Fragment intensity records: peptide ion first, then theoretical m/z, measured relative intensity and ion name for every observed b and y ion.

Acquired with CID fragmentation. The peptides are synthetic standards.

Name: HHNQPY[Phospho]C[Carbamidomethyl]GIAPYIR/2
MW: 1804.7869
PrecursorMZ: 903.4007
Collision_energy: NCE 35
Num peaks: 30
275.125 10 b2
288.203 2 y2
389.168 3 b3
509.173 2 b7^2
517.227 27 b4
548.319 62 y4
596.765 2 y9^2
614.279 2 b5
619.356 28 y5
629.745 2 b10^2
645.291 4 y10^2
678.271 2 b11^2
709.320 4 y11^2
732.440 5 y6
766.342 3 y12^2
789.462 6 y7
816.345 7 b13^2
834.871 79 y13^2
857.309 11 b6
949.492 5 y8
1017.340 3 b7
1074.361 3 b8
1187.445 16 b9
1192.522 2 y9
1258.482 55 b10
1289.575 100 y10
1417.633 2 y11
1518.598 2 b12
1531.676 64 y12
1631.682 7 b13

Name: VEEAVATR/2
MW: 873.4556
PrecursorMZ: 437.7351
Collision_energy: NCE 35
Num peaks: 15
175.119 2 y1
229.118 60 b2
276.167 8 y2
323.680 3 y6^2
347.204 37 y3
358.161 18 b3
388.201 3 y7^2
429.198 64 b4
446.272 22 y4
517.309 23 y5
528.266 20 b5
599.304 6 b6
646.352 100 y6
700.351 2 b7
775.394 5 y7

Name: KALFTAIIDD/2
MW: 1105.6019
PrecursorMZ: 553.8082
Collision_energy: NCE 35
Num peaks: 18
249.072 41 y2
281.173 1 b5^2
313.223 5 b3
362.156 37 y3
373.234 3 b7^2
429.776 12 b8^2
460.292 15 b4
475.240 11 y4
487.289 38 b9^2
546.277 5 y5
561.340 7 b5
632.377 14 b6
647.325 10 y6
745.461 100 b7
794.393 7 y7
858.545 100 b8
907.477 1 y8
973.572 19 b9

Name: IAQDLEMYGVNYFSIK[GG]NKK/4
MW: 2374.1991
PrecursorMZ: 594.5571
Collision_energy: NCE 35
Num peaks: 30
185.128 1 b2
313.187 2 b3
389.251 2 y3
416.256 2 y6^2
419.231 2 y9^3
428.214 3 b4
452.254 5 y10^3
471.261 13 y11^3
489.790 10 y7^2
525.616 34 y12^3
541.298 6 b5
569.296 29 y13^3
571.322 8 y8^2
612.310 2 y14^3
628.343 33 y9^2
631.389 1 y4
650.005 7 y15^3
670.341 27 b6
677.878 18 y10^2
688.347 2 y16^3
706.388 100 y11^2
731.033 16 y17^3
743.705 3 b18^3
754.712 4 y18^3
787.920 70 y12^2
801.381 33 b7
853.440 20 y13^2
917.961 1 y14^2
964.444 3 b8
1021.466 5 b9

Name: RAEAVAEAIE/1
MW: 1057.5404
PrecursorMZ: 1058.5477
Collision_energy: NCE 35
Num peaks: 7
357.188 10 b3
428.225 5 b4
527.294 8 b5
598.331 17 b6
727.373 100 b7
798.410 46 b8
911.495 73 b9

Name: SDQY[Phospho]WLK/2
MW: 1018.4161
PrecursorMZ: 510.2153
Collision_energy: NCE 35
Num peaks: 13
147.113 8 y1
203.066 30 b2
260.197 16 y2
331.125 8 b3
409.186 100 y5^2
446.276 32 y3
466.699 33 y6^2
574.154 19 b4
689.306 87 y4
760.234 14 b5
817.364 78 y5
873.318 52 b6
932.391 4 y6

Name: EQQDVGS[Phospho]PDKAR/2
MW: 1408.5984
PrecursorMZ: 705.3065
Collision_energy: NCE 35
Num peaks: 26
246.156 24 y2
258.108 3 b2
374.251 72 y3
377.168 1 y6^2
386.167 7 b3
455.213 26 y8^2
489.278 2 y4
501.194 13 b4
512.727 29 y9^2
576.756 18 y10^2
582.732 89 b10^2
586.331 100 y5
600.262 20 b5
618.251 6 b11^2
640.785 15 y11^2
657.284 85 b6
753.329 16 y6
810.351 90 y7
824.282 2 b7
909.419 55 y8
921.335 8 b8
1024.446 12 y9
1036.362 9 b9
1152.505 3 y10
1164.457 9 b10
1235.494 7 b11

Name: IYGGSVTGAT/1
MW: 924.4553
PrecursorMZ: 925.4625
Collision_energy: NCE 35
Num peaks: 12
349.172 3 y4
391.198 3 b4
448.240 3 y5
478.230 1 b5
535.272 3 y6
577.298 24 b6
592.294 3 y7
649.315 26 y8
678.346 15 b7
735.367 12 b8
806.404 100 b9
812.378 6 y9

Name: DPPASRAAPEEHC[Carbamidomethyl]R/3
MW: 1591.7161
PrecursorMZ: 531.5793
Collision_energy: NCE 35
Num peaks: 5
383.696 10 b8^2
414.177 14 y6^2
642.299 10 y11^2
690.826 100 y12^2
827.346 5 y6

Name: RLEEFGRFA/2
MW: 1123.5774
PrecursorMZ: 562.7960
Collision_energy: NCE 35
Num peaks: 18
225.627 2 y4^2
237.123 14 y2
270.192 9 b2
366.687 2 b6^2
393.224 2 y3
399.235 24 b3
444.738 100 b7^2
450.246 6 y4
484.745 10 y8^2
518.272 46 b8^2
528.278 44 b4
597.314 45 y5
675.346 13 b5
726.357 29 y6
732.367 14 b6
855.400 17 y7
968.484 15 y8
1035.537 1 b8

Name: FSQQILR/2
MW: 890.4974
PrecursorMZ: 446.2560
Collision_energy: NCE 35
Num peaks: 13
175.119 42 y1
235.108 36 b2
288.203 64 y2
329.206 57 y5^2
363.166 10 b3
372.722 22 y6^2
401.287 42 y3
491.225 14 b4
529.346 83 y4
604.309 18 b5
657.404 100 y5
717.393 19 b6
744.436 38 y6

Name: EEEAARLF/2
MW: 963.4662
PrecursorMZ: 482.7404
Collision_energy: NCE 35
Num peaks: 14
166.086 24 y1
259.092 4 b2
279.170 25 y2
353.698 10 y6^2
388.135 2 b3
400.201 7 b7^2
435.271 100 y3
459.172 2 b4
506.309 54 y4
530.209 2 b5
577.346 25 y5
686.310 4 b6
706.388 15 y6
799.394 8 b7

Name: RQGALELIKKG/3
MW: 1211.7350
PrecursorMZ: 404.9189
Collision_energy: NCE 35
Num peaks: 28
143.087 1 b2^2
171.598 1 b3^2
204.134 27 y2
207.116 6 b4^2
223.160 8 y4^2
263.658 3 b5^2
279.702 80 y5^2
285.167 4 b2
328.180 6 b6^2
332.229 38 y3
342.188 19 b3
344.224 16 y6^2
384.722 18 b7^2
413.226 100 b4
436.284 2 y8^2
441.264 2 b8^2
445.313 68 y4
464.795 4 y9^2
505.311 2 b9^2
526.310 88 b5
528.824 9 y10^2
558.397 81 y5
569.359 7 b10^2
655.352 93 b6
687.440 28 y6
768.436 16 b7
800.524 3 y7
881.520 5 b8

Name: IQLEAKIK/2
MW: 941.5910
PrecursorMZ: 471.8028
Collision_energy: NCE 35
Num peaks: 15
147.113 6 y1
242.150 5 b2
260.197 12 y2
342.208 1 b6^2
355.234 98 b3
388.292 8 y3
398.750 1 b7^2
415.261 23 y7^2
459.329 4 y4
555.314 5 b5
588.372 100 y5
683.409 6 b6
701.456 1 y6
796.493 13 b7
829.514 12 y7